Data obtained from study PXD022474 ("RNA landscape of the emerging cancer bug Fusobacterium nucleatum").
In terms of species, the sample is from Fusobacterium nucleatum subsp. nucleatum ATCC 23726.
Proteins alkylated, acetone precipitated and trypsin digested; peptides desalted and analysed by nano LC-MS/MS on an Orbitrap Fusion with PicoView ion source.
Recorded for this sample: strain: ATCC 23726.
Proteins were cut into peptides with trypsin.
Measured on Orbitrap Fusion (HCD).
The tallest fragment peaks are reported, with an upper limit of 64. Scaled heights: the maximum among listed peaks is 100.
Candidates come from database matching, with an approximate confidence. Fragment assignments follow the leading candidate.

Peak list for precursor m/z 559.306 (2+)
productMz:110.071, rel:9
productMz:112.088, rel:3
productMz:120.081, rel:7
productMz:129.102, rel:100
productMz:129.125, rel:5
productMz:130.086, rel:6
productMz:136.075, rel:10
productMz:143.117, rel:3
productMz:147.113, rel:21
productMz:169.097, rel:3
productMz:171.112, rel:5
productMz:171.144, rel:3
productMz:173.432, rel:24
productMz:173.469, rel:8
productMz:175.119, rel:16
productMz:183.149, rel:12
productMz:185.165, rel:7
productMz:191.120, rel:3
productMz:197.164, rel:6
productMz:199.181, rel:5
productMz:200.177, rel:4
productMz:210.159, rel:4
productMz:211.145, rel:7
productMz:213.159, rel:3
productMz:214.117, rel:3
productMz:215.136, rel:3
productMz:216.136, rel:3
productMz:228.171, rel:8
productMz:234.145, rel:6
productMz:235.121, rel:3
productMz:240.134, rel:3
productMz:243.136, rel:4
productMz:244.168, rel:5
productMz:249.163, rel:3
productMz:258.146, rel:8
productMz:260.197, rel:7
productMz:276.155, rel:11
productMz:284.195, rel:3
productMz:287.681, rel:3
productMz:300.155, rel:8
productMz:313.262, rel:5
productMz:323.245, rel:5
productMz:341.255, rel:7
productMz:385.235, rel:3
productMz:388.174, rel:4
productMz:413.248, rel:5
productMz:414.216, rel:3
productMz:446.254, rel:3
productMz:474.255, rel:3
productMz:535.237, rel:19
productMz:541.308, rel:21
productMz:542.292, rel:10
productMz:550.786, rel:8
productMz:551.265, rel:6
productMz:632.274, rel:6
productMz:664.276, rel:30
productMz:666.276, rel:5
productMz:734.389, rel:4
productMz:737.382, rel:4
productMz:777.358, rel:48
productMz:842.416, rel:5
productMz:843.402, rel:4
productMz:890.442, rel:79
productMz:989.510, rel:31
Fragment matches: 175.119 [y_1 +R] | 535.237 [y_4 +AC[Carbamidomethyl]E] | 664.276 [y_5 +E] | 777.358 [y_6 +I] | 890.442 [y_7 +I] | 989.510 [y_8 +V] | 228.171 [b_2 +KV] | 341.255 [b_3 +I] | 210.159 [b_2-H2O] | 211.145 [b_2-NH3] | 323.245 [b_3-H2O] | 200.177 [a_2] | 313.262 [a_3] | 185.165 [internal VI-CO] | 213.159 [internal VI] | 243.136 [internal IE] | 112.088 [imm R-NH3]
ID: KVIIEAC[Carbamidomethyl]ER [confident]
Mods: carbamidomethylation on C7
Elemental formula: C47H84N14O15S
Matched intensity: 41%
Cleavages seen: 6 of 8
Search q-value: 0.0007
Protein match: Nicotinate-nucleotide--dimethylbenzimidazole phosphoribosyltransferase (cobT, Q8RF14)
Location: 219-227
Species: Fusobacterium nucleatum
Observed mass: 1116.597 Da